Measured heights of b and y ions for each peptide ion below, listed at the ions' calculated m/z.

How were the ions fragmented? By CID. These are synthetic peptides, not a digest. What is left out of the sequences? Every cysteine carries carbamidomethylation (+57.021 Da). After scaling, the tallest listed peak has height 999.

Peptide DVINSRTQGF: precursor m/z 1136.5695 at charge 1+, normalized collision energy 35
m/z 529.262, Int. 10 (b5); m/z 608.315, Int. 20 (y5)
m/z 685.363, Int. 80 (b6); m/z 695.347, Int. 60 (y6)
m/z 786.410, Int. 10 (b7); m/z 809.390, Int. 10 (y7)
m/z 914.469, Int. 40 (b8); m/z 922.474, Int. 40 (y8)
m/z 971.490, Int. 50 (b9); m/z 1021.543, Int. 999 (y9)

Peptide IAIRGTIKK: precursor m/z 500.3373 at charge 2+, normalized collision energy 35
m/z 147.113, Int. 100 (y1); m/z 185.128, Int. 30 (b2)
m/z 275.208, Int. 60 (y2); m/z 388.292, Int. 20 (y3)
m/z 408.277, Int. 30 (y7^2); m/z 427.285, Int. 120 (b8^2)
m/z 443.795, Int. 70 (y8^2); m/z 454.314, Int. 60 (b4)
m/z 489.340, Int. 90 (y4); m/z 511.335, Int. 10 (b5)
m/z 546.361, Int. 30 (y5); m/z 612.383, Int. 50 (b6)
m/z 702.462, Int. 20 (y6); m/z 725.467, Int. 500 (b7)
m/z 815.546, Int. 50 (y7); m/z 853.562, Int. 999 (b8)
m/z 886.583, Int. 10 (y8)

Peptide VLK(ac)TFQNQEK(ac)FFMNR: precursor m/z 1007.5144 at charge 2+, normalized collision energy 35
m/z 289.162, Int. 50 (y2); m/z 383.265, Int. 170 (b3)
m/z 420.202, Int. 390 (y3); m/z 484.313, Int. 70 (b4)
m/z 567.271, Int. 749 (y4); m/z 631.381, Int. 70 (b5)
m/z 714.339, Int. 999 (y5); m/z 724.383, Int. 30 (b11^2)
m/z 759.440, Int. 140 (b6); m/z 765.862, Int. 40 (y11^2)
m/z 816.385, Int. 30 (y12^2); m/z 873.483, Int. 130 (b7)
m/z 884.445, Int. 509 (y6); m/z 901.438, Int. 709 (y13^2)
m/z 957.980, Int. 60 (y14^2); m/z 1013.487, Int. 220 (y7)
m/z 1130.584, Int. 190 (b9); m/z 1141.546, Int. 290 (y8)
m/z 1255.589, Int. 629 (y9); m/z 1300.690, Int. 410 (b10)
m/z 1383.647, Int. 380 (y10); m/z 1447.758, Int. 420 (b11)
m/z 1530.716, Int. 340 (y11); m/z 1594.826, Int. 330 (b12)
m/z 1631.763, Int. 470 (y12); m/z 1725.867, Int. 150 (b13)
m/z 1839.910, Int. 70 (b14)

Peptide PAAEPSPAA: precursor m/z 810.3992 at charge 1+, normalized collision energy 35
m/z 240.134, Int. 20 (b3); m/z 258.145, Int. 380 (y3)
m/z 345.177, Int. 40 (y4); m/z 369.177, Int. 230 (b4)
m/z 442.230, Int. 999 (y5); m/z 466.230, Int. 140 (b5)
m/z 553.262, Int. 519 (b6); m/z 571.272, Int. 60 (y6)
m/z 642.309, Int. 80 (y7); m/z 713.346, Int. 20 (y8)
m/z 721.352, Int. 420 (b8)

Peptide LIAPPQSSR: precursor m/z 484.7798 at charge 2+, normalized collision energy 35
m/z 227.175, Int. 440 (b2); m/z 287.651, Int. 70 (y5^2)
m/z 298.213, Int. 240 (b3); m/z 336.177, Int. 999 (y6^2)
m/z 349.183, Int. 20 (y3); m/z 371.696, Int. 739 (y7^2)
m/z 428.238, Int. 30 (y8^2); m/z 574.294, Int. 170 (y5)
m/z 671.347, Int. 719 (y6); m/z 742.384, Int. 929 (y7)

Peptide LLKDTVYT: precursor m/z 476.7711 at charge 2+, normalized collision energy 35
m/z 227.175, Int. 276 (b2); m/z 283.129, Int. 655 (y2)
m/z 363.687, Int. 69 (y6^2); m/z 417.242, Int. 448 (b7^2)
m/z 470.297, Int. 103 (b4); m/z 571.345, Int. 69 (b5)
m/z 670.413, Int. 999 (b6); m/z 726.367, Int. 827 (y6)
m/z 833.477, Int. 896 (b7); m/z 839.451, Int. 69 (y7)

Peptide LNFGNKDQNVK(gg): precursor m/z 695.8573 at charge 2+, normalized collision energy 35
m/z 228.134, Int. 60 (b2); m/z 261.156, Int. 839 (y1)
m/z 359.180, Int. 40 (y5^2); m/z 360.224, Int. 320 (y2)
m/z 375.203, Int. 70 (b3); m/z 423.227, Int. 50 (y6^2)
m/z 432.224, Int. 20 (b4); m/z 474.267, Int. 140 (y3)
m/z 508.760, Int. 90 (y8^2); m/z 516.249, Int. 40 (b9^2)
m/z 546.267, Int. 70 (b5); m/z 565.783, Int. 100 (b10^2)
m/z 582.294, Int. 779 (y9^2); m/z 602.326, Int. 90 (y4)
m/z 639.315, Int. 959 (y10^2); m/z 674.362, Int. 200 (b6)
m/z 717.353, Int. 100 (y5); m/z 789.389, Int. 240 (b7)
m/z 845.448, Int. 80 (y6); m/z 917.448, Int. 150 (b8)
m/z 959.490, Int. 140 (y7); m/z 1016.512, Int. 210 (y8)
m/z 1031.490, Int. 240 (b9); m/z 1130.559, Int. 999 (b10)
m/z 1163.580, Int. 120 (y9)

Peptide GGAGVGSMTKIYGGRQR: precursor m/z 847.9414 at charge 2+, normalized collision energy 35
m/z 243.109, Int. 62 (b4); m/z 303.178, Int. 229 (y2)
m/z 342.177, Int. 125 (b5); m/z 399.199, Int. 104 (b6)
m/z 423.711, Int. 42 (b10^2); m/z 459.279, Int. 62 (y3)
m/z 480.253, Int. 21 (b11^2); m/z 486.231, Int. 21 (b7)
m/z 489.286, Int. 125 (y8^2); m/z 516.300, Int. 104 (y4)
m/z 539.809, Int. 291 (y9^2); m/z 561.784, Int. 62 (b12^2)
m/z 573.322, Int. 270 (y5); m/z 590.295, Int. 62 (b13^2)
m/z 605.330, Int. 312 (y10^2); m/z 617.271, Int. 125 (b8)
m/z 618.806, Int. 62 (b14^2); m/z 648.846, Int. 395 (y11^2)
m/z 677.356, Int. 999 (y12^2); m/z 696.856, Int. 187 (b15^2)
m/z 718.319, Int. 333 (b9); m/z 726.891, Int. 250 (y13^2)
m/z 736.385, Int. 791 (y6); m/z 755.401, Int. 333 (y14^2)
m/z 760.886, Int. 250 (b16^2); m/z 790.920, Int. 645 (y15^2)
m/z 819.431, Int. 229 (y16^2); m/z 849.469, Int. 21 (y7)
m/z 959.498, Int. 895 (b11); m/z 977.564, Int. 416 (y8)
m/z 1078.612, Int. 291 (y9); m/z 1122.561, Int. 479 (b12)
m/z 1179.583, Int. 187 (b13); m/z 1209.652, Int. 104 (y10)
m/z 1236.604, Int. 187 (b14); m/z 1296.684, Int. 104 (y11)
m/z 1353.706, Int. 270 (y12); m/z 1392.705, Int. 479 (b15)
m/z 1520.764, Int. 624 (b16)

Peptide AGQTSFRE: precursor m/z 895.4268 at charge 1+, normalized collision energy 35
m/z 304.162, Int. 40 (y2); m/z 358.172, Int. 20 (b4)
m/z 445.204, Int. 40 (b5); m/z 451.230, Int. 60 (y3)
m/z 538.262, Int. 120 (y4); m/z 592.273, Int. 80 (b6)
m/z 639.310, Int. 60 (y5); m/z 748.374, Int. 999 (b7)
m/z 767.368, Int. 270 (y6); m/z 824.390, Int. 50 (y7)